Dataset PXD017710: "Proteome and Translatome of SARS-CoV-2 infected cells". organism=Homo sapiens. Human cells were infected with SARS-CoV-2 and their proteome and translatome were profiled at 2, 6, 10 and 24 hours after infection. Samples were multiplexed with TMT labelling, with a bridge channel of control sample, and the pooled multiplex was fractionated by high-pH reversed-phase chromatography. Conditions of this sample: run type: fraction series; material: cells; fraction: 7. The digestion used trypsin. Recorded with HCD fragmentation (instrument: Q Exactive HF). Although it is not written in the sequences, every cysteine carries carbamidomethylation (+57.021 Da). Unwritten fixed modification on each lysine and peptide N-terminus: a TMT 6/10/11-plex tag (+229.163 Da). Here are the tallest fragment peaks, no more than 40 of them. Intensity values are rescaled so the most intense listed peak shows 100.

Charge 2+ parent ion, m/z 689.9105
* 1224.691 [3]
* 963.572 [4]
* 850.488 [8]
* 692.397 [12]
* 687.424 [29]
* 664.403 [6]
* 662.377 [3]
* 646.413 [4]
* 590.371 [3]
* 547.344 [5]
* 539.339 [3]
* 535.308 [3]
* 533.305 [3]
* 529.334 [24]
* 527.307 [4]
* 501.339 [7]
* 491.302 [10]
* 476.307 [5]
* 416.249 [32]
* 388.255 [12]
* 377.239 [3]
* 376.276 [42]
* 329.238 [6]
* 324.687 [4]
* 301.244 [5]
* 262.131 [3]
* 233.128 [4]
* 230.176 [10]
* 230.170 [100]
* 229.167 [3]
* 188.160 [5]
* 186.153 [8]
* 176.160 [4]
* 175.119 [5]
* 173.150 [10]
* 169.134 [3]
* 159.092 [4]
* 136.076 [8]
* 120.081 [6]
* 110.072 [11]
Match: WLYPVDK [firm]
Formula: C62[13C]8H105N11[15N]2O15 | Calculated monoisotopic mass: 1377.8062 Da | Error: +0.2 ppm | Cleavages seen: 6 of 6 | Organism: Homo sapiens | Order taken from the database: none
Peak labels:
- imm. Y, 136.076
- imm. W, 159.092
- cleaved tag, 230.170
- y1, 376.276
- a1, 388.255
- b1, 416.249
- y2, 491.302
- a2, 501.339
- b2, 529.334
- y3, 590.371
- a3, 664.403
- y4, 687.424
- b3, 692.397
- y5, 850.488
- y6, 963.572